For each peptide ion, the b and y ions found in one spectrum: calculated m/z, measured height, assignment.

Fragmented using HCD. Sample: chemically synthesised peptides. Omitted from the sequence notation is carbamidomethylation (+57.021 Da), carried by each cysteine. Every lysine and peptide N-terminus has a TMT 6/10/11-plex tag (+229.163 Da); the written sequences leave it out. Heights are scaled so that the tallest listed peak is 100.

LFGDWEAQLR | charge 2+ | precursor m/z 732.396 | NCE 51
175.119,69 "y1";
288.203,11 "y2";
343.254,49 "b1";
416.262,5 "y3";
487.299,22 "y4";
490.323,16 "b2";
547.344,11 "b3";
616.341,3 "y5";
662.371,100 "b4";
802.421,13 "y6";
848.450,11 "b5";
974.469,1 "y8";
977.493,7 "b6";
1121.537,1 "y9"

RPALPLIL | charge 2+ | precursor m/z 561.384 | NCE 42
132.102,3 "y1";
245.186,8 "y2";
334.226,13 "b4^2+";
382.753,100 "b5^2+";
386.271,10 "b1";
439.295,48 "b6^2+";
455.323,1 "y4";
483.324,1 "b2";
495.837,6 "b7^2+";
554.361,5 "b3";
639.444,13 "y6";
667.445,14 "b4";
764.498,4 "b5";
877.582,21 "b6"

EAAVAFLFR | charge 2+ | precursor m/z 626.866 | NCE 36
175.119,100 "y1";
322.187,14 "y2";
359.213,57 "b1";
430.250,29 "b2";
435.271,7 "y3";
501.287,51 "b3";
582.340,7 "y4";
600.355,56 "b4";
653.377,12 "y5";
671.393,92 "b5";
752.445,9 "y6";
818.461,59 "b6";
823.482,12 "y7";
894.520,33 "y8";
931.545,20 "b7";
1078.613,8 "b8"

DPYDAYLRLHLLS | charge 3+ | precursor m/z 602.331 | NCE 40
106.050,1 "y1";
110.071,54 "imm(H)";
219.134,9 "y2";
345.197,60 "b1";
442.250,18 "b2";
605.313,11 "b3";
612.317,82 "b8^2+";
668.859,41 "b9^2+";
720.340,47 "b4";
737.388,100 "b10^2+";
791.377,17 "b5";
793.930,6 "b11^2+";
851.546,3 "y7";
954.441,7 "b6";
1014.609,2 "y8";
1067.525,3 "b7";
1200.674,1 "y10";
1336.710,1 "b9"

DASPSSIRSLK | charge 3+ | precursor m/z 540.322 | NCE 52
345.197,69 "b1";
366.750,2 "y4^2+";
376.276,47 "y1";
416.234,51 "b2";
423.292,1 "y5^2+";
489.360,16 "y2";
503.266,100 "b3";
510.324,1 "y7^2+";
522.288,4 "b8^2+";
558.851,3 "y8^2+";
576.392,28 "y3";
600.319,3 "b4";
602.367,2 "y9^2+";
622.346,1 "b10^2+";
637.885,3 "y10^2+";
687.351,16 "b5";
774.383,14 "b6";
887.467,3 "b7"

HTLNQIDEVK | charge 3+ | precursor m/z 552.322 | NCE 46
184.118,13 "b1^2+";
234.642,26 "b2^2+";
291.184,7 "b3^2+";
348.206,41 "b4^2+";
367.229,97 "b1";
376.276,100 "y1";
412.235,8 "b5^2+";
468.277,99 "b2";
475.344,49 "y2";
581.361,39 "b3";
604.387,32 "y3";
695.404,64 "b4";
719.414,50 "y4";
823.462,11 "b5";
832.498,6 "y5"

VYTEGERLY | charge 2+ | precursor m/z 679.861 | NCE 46
182.081,16 "y1";
295.165,8 "y2";
319.169,2 "y5^2+";
329.239,100 "b1";
451.266,30 "y3";
492.302,66 "b2";
532.782,3 "b7^2+";
593.350,44 "b3";
637.330,37 "y5";
722.392,32 "b4";
766.373,6 "y6";
779.414,35 "b5";
867.421,15 "y7";
908.456,15 "b6";
1030.484,11 "y8"